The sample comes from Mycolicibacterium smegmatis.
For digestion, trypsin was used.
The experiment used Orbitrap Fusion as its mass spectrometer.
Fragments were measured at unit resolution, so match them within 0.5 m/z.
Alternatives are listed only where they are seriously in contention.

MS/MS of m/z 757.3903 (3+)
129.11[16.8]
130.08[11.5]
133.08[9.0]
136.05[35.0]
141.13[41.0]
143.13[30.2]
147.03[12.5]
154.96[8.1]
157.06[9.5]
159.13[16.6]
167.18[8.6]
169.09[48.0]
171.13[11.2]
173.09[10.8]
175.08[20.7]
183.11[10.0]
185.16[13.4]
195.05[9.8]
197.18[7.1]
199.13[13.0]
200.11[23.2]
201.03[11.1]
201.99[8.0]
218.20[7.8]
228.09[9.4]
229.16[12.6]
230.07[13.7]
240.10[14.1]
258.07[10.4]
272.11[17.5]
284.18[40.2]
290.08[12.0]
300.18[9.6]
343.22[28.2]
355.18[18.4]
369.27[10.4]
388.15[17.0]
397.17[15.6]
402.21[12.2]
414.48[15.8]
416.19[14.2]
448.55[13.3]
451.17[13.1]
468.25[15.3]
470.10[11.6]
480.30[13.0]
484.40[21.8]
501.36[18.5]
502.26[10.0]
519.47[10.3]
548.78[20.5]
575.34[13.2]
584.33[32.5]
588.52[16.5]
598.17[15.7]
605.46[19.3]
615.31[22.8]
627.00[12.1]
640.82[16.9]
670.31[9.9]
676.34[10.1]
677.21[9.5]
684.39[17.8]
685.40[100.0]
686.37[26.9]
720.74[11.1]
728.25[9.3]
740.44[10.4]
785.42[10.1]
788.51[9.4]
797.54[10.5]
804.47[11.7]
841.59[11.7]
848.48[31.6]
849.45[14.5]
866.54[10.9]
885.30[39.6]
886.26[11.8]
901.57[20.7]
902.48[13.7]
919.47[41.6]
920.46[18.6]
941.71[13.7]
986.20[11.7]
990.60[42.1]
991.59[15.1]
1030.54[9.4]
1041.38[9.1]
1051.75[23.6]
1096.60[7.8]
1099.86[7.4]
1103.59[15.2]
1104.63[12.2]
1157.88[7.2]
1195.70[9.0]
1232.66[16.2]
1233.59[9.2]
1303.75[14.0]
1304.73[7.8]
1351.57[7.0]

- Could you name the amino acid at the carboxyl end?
  Arginine, i.e. R.

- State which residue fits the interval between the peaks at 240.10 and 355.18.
  Observed 115.08, residue mass 115.03, matched to aspartate (D).

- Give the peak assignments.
  175.08 [y1]; 402.21 [y3]; 501.36 [y4]; 685.40 [y6]; 848.48 [y7]; 919.47 [y8]; 990.60 [y9]; 1103.59 [y10]; 1232.66 [y11]; 1303.75 [y12]; 1051.75 [y20++]; 1099.86 [y21++]; 169.09 [b2]; 240.10 [b3]; 355.18 [b4]; 468.25 [b5]; 484.40 [b10++]; 584.33 [b12++]; 640.82 [b13++]; 1351.57 [b14]; 676.34 [b14++]; 885.30 [b18++]; 141.13 [a2]; 136.05 [immonium Y]; 686.37 [y6 13C]; 849.45 [y7 13C]; 920.46 [y8 13C]; 991.59 [y9 13C]; 1104.63 [y10 13C]; 1233.59 [y11 13C]; 1304.73 [y12 13C]

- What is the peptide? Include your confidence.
  APADLYAAGHAELAAYPSVQVR (prob. 99%)

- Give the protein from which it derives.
  Methyltransferase type 11 (MSMEI_4202, I7GD84), residues 57 to 78.

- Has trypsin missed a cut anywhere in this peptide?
  Missed cleavages: none.

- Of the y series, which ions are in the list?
  y1, y3, y4, y6, y7, y8, y9, y10, y11, y12, y20 and y21.

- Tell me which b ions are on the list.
  b2, b3, b4, b5, b10, b12, b13, b14 and b18.